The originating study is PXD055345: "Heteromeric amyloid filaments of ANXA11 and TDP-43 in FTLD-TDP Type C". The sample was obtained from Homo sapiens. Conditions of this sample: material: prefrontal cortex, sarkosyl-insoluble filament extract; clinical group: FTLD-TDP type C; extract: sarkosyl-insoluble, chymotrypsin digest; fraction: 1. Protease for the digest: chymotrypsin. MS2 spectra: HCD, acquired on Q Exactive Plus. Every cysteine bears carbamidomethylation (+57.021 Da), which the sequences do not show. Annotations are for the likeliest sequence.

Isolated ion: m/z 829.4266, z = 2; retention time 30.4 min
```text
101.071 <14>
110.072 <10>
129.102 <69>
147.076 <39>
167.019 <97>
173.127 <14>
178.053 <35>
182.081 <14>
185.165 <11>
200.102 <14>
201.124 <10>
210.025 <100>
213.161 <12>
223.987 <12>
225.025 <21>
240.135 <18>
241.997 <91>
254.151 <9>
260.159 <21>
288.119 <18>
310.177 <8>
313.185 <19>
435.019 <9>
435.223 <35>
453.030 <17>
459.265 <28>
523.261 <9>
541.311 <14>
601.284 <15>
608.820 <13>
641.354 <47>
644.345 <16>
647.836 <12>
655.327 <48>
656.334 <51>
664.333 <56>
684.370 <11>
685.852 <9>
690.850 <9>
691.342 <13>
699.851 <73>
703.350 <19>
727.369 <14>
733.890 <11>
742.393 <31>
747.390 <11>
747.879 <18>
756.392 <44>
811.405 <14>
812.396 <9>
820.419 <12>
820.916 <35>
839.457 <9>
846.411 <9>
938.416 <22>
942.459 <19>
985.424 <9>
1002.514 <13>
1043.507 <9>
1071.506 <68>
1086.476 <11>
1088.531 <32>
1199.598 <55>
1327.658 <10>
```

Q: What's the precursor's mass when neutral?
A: Mass (neutral) 1656.839 Da, computed as (m/z − 1.00728) × 2.

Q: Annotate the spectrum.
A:
y1 +Q	147.076
y2 +L	260.159
y9	1002.514
b5	541.311
b6 +D	656.334
b7 +A	727.369
b9 +TN	942.459
b10 +E	1071.506
b11 +K	1199.598
b12 +Q	1327.658
b12++	664.333
b13++ +A	699.851
b14++ +L	756.392
y3-H2O	313.185
b12-H2O++	655.327
b13-H2O++	690.850
b13-NH3++	691.342
b14-H2O++	747.390
b14-NH3++	747.879
a10	1043.507
prec-H2O++	820.419
prec-NH3++	820.916
int(QA)	200.102
int(DAT)	288.119
imm. Q	101.071

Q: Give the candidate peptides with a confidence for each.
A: RLAAEDATNEKQALQ
Estimated confidence: 0.99

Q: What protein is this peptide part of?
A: Neurofilament light polypeptide (NEFL, P07196), residues 147 to 161.